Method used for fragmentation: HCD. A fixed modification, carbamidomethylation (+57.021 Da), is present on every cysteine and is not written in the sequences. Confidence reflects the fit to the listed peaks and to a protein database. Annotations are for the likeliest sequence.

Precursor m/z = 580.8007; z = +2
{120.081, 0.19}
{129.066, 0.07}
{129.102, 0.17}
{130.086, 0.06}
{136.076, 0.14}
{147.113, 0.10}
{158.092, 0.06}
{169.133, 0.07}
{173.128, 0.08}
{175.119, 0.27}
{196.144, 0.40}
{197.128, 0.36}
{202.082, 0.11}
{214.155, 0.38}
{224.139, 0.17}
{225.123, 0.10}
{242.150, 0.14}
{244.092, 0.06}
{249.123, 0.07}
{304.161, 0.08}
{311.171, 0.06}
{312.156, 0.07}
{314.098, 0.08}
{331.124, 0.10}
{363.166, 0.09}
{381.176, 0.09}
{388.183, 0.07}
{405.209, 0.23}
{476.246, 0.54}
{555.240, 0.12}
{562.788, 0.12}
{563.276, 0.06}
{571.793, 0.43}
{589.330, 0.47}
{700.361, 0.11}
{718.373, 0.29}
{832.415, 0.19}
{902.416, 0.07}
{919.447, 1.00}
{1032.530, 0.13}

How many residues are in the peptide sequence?
Residue count: 10.

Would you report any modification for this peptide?
Modifications to report: none.

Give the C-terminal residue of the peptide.
That is arginine (R).

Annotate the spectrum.
  158.092 y1-NH3
  175.119 y1
  202.082 internal-SN
  214.155 a2
  224.139 b2-H2O
  225.123 b2-NH3
  242.150 b2
  244.092 internal-NE
  304.161 y2
  311.171 b3-H2O
  312.156 b3-NH3
  331.124 internal-SNE
  388.183 y3-NH3
  405.209 y3
  476.246 y4
  555.240 b5-NH3
  571.793 prec-H2O 2+
  589.330 y5
  700.361 y6-H2O
  718.373 y6
  832.415 y7
  902.416 y8-NH3
  919.447 y8
  1032.530 y9

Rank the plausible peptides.
  QLSNELATER | 99%